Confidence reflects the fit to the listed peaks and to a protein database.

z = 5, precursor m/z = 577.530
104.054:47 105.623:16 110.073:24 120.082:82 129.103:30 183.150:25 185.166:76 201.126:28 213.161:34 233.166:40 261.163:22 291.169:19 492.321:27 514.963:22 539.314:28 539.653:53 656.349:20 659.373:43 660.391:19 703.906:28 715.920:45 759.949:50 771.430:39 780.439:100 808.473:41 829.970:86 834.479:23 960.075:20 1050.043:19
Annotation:
291.169: y3
659.373: y13^2
715.920: y14^2
780.439: y15^2
829.970: y16^2
213.161: b2
834.479: b8
129.103: y1-18
771.430: y15-18^2
185.166: a2
233.166: int. FL-28
261.163: int. FL
104.054: immonium M
110.073: immonium H
120.082: immonium F
Assignment: VLEPLPNAMFLVELANGHKVLAHVSGK
Reliability: highly likely
Formula: C132H215N35O35S
Calculated mass: 2882.5841 Da
Explained intensity: 64%
Taxon: Acididesulfobacillus acetoxydans
Measured neutral mass: 2882.614 Da

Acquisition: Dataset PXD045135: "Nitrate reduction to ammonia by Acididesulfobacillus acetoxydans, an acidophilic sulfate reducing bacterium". Sample source (organism): Acididesulfobacillus acetoxydans. Protease: trypsin. Fragmentation was carried out by HCD, with Orbitrap Exploris 480 as the instrument.